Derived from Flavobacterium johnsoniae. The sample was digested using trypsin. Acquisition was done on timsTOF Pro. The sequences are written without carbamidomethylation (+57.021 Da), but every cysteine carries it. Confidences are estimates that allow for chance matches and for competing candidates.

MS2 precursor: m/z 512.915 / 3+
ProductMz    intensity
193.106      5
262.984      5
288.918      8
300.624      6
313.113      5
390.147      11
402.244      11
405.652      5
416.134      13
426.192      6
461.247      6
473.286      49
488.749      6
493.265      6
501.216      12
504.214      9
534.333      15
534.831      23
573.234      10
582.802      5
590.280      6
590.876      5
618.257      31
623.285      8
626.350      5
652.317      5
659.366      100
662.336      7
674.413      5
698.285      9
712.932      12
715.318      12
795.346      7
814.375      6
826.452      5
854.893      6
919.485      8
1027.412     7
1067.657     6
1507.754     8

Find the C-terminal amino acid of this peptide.
R (arginine).

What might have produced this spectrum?
DIM(ox)QNPYWAINR (near certain)

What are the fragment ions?
m/z 390.147: internal-M(ox)QN
m/z 402.244: y3
m/z 473.286: y4
m/z 504.214: b4
m/z 618.257: b5
m/z 659.366: y5
m/z 698.285: b6-NH3
m/z 715.318: b6
m/z 814.375: b7-CH4SO
m/z 919.485: y7

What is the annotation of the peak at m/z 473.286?
For m/z 473.286, the assignment is y4: the last 4 residues (AINR), charge 1+.

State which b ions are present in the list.
b4, b5 and b6.

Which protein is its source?
TonB-linked outer membrane protein, SusC/RagA family (SAMN05444388_10228, A0A1M5IBV6), residues 423 to 434.

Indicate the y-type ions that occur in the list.
y3, y4, y5 and y7.